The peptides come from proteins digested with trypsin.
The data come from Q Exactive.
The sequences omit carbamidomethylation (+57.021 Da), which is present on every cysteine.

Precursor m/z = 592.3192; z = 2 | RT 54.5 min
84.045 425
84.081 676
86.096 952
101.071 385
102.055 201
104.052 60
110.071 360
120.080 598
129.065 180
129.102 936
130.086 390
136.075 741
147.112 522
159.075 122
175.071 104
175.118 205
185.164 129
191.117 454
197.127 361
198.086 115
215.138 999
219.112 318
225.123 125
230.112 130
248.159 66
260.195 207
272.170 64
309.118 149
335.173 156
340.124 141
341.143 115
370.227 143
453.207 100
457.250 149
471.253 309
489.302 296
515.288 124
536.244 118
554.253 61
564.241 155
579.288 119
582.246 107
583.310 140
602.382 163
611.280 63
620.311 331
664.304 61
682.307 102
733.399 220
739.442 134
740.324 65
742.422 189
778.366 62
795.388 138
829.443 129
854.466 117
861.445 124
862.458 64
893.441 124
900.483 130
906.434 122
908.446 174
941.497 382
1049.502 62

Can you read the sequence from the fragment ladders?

Taking the precursor at m/z 592.3192 with its charge of 2+, we get a neutral mass of 1182.624 Da.

With water plus a proton (19.018) as the starting point, the y ladder from the C-terminus reads:
y1 147.112: +128.094 = K
y2 260.195: +113.083 = L/I
y4 489.302: +229.107 = a gap that could be Q + T
y5 602.382: +113.080 = L/I
y6 739.442: +137.060 = H
y7 854.466: +115.024 = D
y8 941.497: +87.031 = S
MH+ - last y ion: 242.13 = a gap that could be E + L/I, or K + N

The steps fix [242.13]SDHL[229.107]LK, where a mass stands for residues that they leave open. I and L are not distinguished.

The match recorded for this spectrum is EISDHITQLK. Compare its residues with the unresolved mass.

EI accounts for the 242.13 gap (calc. 242.127).
TQ accounts for the 229.107 gap (calc. 229.106).
Total: 1182.624 Da calculated, 1182.624 Da from the precursor.

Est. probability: 99%
Ion assignments:
84.05	E-H2O immonium
84.08	K-NH3 immonium
86.10	L/I immonium
101.07	Q immonium
102.06	a1
110.07	H immonium
129.10	y1-H2O
130.09	y1-NH3
147.11	y1
215.14	a2
225.12	b2-H2O
260.20	y2
340.12	int SDH
370.23	y6++
453.21	int ISDH
471.25	y8++
489.30	y4
554.25	a5
564.24	b5-H2O
582.25	b5
583.31	precursor-H2O++
602.38	y5
739.44	y6
778.37	b7-H2O
854.47	y7
906.43	b8-H2O
941.50	y8